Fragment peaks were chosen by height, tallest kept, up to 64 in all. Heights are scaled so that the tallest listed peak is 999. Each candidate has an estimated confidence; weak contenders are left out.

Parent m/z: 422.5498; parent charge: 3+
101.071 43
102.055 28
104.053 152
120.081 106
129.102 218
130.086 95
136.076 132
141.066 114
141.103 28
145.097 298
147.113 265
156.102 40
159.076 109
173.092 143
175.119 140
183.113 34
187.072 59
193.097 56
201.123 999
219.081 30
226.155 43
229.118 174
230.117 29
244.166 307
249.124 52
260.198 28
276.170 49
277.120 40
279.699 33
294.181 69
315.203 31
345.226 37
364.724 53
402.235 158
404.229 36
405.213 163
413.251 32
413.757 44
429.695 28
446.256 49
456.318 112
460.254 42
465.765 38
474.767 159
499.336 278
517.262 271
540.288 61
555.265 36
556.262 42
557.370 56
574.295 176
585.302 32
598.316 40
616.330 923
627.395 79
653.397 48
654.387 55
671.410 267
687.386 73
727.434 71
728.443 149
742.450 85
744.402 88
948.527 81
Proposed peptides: {"ADMGYTQPVKR": "99%"}
Modified residues: none
Mass error: +3.3 ppm
Explained intensity: 20%
Backbone bonds with an ion: 7 of 10
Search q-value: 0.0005
Protein: 3-hydroxyacyl-CoA dehydrogenase NAD-binding protein (Celly_2545, F0RIL8)
Residues: 700-710
Protein's organism: Cellulophaga lytica
Specificity: one end was not made by the enzyme
Interpreted peaks: y4+ at 499.336, y8++ at 474.767, M immonium at 104.053, y6+ at 728.443, y1+ at 175.119, Y immonium at 136.076, a2+ at 159.076, y8+ at 948.527, y5+ at 627.395, y9++ at 540.288, b2+ at 187.072, y6++ at 364.724, y7++ at 446.256, Q immonium at 101.071, y8-H2O++ at 465.765

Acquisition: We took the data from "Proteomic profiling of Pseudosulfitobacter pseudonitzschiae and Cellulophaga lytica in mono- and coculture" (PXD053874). Organisms in this study: Cellulophaga lytica and Pseudosulfitobacter pseudonitzschiae. Conditions of this sample: material: cells from agar colonies; medium: RMAR agar (1.2% agar). Digestion was done with trypsin. Recorded with HCD fragmentation (instrument: Orbitrap Exploris 480).